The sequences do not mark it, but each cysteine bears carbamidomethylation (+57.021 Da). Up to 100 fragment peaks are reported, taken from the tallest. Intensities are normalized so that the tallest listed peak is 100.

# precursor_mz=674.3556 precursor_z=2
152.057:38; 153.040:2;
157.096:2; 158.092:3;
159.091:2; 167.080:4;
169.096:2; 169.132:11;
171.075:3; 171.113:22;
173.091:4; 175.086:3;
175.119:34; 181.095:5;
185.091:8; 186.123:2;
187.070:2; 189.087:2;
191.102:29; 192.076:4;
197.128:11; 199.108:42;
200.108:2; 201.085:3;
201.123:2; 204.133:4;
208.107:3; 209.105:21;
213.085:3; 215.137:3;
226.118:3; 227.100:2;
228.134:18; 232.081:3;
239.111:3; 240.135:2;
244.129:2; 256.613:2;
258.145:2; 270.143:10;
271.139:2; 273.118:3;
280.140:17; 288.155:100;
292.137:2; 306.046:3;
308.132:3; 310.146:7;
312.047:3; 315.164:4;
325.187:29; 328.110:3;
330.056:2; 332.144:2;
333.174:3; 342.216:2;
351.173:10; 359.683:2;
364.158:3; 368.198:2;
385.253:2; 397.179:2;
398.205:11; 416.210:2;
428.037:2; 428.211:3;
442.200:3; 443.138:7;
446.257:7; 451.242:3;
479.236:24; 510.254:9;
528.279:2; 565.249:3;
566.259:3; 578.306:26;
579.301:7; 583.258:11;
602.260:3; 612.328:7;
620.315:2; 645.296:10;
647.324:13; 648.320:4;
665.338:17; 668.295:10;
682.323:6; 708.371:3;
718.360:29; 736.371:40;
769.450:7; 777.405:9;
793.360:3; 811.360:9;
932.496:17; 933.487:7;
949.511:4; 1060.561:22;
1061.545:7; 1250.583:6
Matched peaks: 169.096 AP internal, 169.132 PV-CO internal, 171.113 PT-CO internal, 173.091 y2-H2O, 191.102 y2, 197.128 PV internal, 199.108 PT internal, 209.105 b2, 226.118 QP internal, 228.134 QV internal, 240.135 VSA-H2O internal, 258.145 VSA internal, 270.143 y3-H2O, 271.139 AAQ internal, 280.140 b3, 288.155 y3, 315.164 QVS internal, 325.187 PVQ internal, 333.174 b7²⁺, 351.173 b4, 359.683 b8-H2O²⁺, 398.205 y4-H2O, 416.210 y4, 451.242 a5, 479.236 b5, 578.306 b6, 579.301 b12²⁺, 612.328 y6, 647.324 b7-H2O, 648.320 b7-NH3, 665.338 b7, 718.360 b8-H2O, 736.371 b8, 932.496 b10, 1060.561 b11
Proposed peptide: AHAAQVSAPVQPTA - high
Mods: none
Mass error: +1.8 ppm
Backbone bonds with an ion: 10 of 13
Organism: Ruegeria pomeroyi
Neutral mass: 1346.697 Da
Residues whose order the peaks leave open: A1-H2, P9-V10, T13-A14

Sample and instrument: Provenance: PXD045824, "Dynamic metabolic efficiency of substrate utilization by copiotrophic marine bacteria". Species in the dataset: Alteromonas macleodii and Ruegeria pomeroyi DSS-3. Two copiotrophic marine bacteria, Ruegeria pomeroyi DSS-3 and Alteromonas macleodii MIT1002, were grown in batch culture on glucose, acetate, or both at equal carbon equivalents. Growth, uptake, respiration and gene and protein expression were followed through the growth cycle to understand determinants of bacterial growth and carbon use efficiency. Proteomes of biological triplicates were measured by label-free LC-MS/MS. Conditions of this sample: strain: DSS-3; material: cells; medium: glucose + acetate. The digestion used trypsin. Tandem mass spectra were obtained on Orbitrap Fusion.